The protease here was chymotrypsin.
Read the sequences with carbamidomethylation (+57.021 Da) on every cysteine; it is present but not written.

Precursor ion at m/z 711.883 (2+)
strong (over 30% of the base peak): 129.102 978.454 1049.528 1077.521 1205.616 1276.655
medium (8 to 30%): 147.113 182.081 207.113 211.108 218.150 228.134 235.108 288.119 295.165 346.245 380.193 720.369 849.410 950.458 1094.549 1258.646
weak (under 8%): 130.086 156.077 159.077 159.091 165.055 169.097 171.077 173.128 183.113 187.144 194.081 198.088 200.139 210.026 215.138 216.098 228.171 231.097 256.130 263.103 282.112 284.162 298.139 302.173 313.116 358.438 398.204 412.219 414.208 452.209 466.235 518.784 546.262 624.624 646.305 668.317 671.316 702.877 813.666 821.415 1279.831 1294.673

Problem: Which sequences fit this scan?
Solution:
1. SLRSFEEEVKAK [0.99]

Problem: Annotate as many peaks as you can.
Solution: 129.102 = y1-H2O; 130.086 = y1-NH3; 147.113 = y1; 173.128 = a2; 183.113 = b2-H2O; 200.139 = y2-H2O; 207.113 = SF-CO internal; 218.150 = y2; 228.171 = VK internal; 235.108 = SF internal; 346.245 = y3; 702.877 = precursor-H2O²⁺; 720.369 = b6; 821.415 = a7; 849.410 = b7; 950.458 = a8; 978.454 = b8; 1049.528 = a9; 1077.521 = b9; 1205.616 = b10; 1258.646 = b11-H2O; 1276.655 = b11

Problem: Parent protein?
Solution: Peptidase M24 domain-containing protein (CELE_W08E12.7, Q9N5B3), residues 290 to 301.